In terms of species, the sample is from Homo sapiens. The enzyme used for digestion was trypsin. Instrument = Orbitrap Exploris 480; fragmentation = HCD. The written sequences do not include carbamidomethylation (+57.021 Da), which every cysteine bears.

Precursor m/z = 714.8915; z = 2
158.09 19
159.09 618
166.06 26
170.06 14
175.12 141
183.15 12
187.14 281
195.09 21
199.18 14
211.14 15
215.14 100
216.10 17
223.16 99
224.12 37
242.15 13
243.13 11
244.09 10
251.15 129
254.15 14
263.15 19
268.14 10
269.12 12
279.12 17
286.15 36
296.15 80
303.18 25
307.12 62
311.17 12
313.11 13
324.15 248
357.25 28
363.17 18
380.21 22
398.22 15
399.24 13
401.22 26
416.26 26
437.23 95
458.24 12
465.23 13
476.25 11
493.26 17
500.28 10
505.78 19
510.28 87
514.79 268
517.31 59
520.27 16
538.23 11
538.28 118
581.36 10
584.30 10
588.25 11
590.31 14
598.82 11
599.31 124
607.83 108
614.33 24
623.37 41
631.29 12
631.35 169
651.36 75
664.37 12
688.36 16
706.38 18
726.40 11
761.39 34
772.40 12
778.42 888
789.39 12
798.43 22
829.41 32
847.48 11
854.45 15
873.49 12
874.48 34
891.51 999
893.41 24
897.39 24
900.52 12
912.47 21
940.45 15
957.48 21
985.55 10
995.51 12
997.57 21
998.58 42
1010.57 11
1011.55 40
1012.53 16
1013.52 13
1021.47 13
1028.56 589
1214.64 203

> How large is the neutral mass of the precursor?
With 1.00728 as the proton mass, (m/z − 1.00728) × 2 = 1427.768 Da.

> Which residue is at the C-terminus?
Arginine (R).

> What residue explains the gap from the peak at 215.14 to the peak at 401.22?
Observed 186.08, residue mass 186.08, matched to tryptophan (W).

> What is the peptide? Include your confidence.
#1 TLWHLFNTLQR - near certain, 99%

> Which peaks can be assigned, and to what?
158.09 -> y1-17; 159.09 -> imm. W; 175.12 -> y1; 187.14 -> a2; 215.14 -> b2; 216.10 -> NT internal; 223.16 -> HL-28 internal; 242.15 -> LQ internal; 251.15 -> HL internal; 286.15 -> y2-17; 296.15 -> WH-28 internal; 303.18 -> y2; 324.15 -> WH internal; 363.17 -> FNT internal; 398.22 -> HLF internal; 399.24 -> y3-17; 401.22 -> b3; 416.26 -> y3; 437.23 -> LWH internal; 476.25 -> LFNT internal; 500.28 -> y4-17; 505.78 -> y8-18^2; 510.28 -> a4; 514.79 -> y8^2; 517.31 -> y4; 520.27 -> b4-18; 538.28 -> b4; 584.30 -> WHLF internal; 598.82 -> y9-18^2; 599.31 -> y9-17^2; 607.83 -> y9^2; 614.33 -> y5-17; 623.37 -> a5; 631.35 -> y5; 651.36 -> b5; 664.37 -> y10^2; 706.38 -> prec-17^2; 761.39 -> y6-17; 778.42 -> y6; 798.43 -> b6; 873.49 -> y7-18; 874.48 -> y7-17; 891.51 -> y7; 912.47 -> b7; 995.51 -> b8-18; 1013.52 -> b8; 1028.56 -> y8; 1214.64 -> y9

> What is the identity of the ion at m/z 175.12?
Peak at m/z 175.12, assigned y1: the last residue (R), charge 1+.

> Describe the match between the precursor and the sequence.
The calculated m/z is 714.8910, so the error is +0.8 ppm.

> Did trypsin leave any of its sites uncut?
No missed sites.

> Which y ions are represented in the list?
y1, y2, y3, y4, y5, y6, y7, y8, y9 and y10.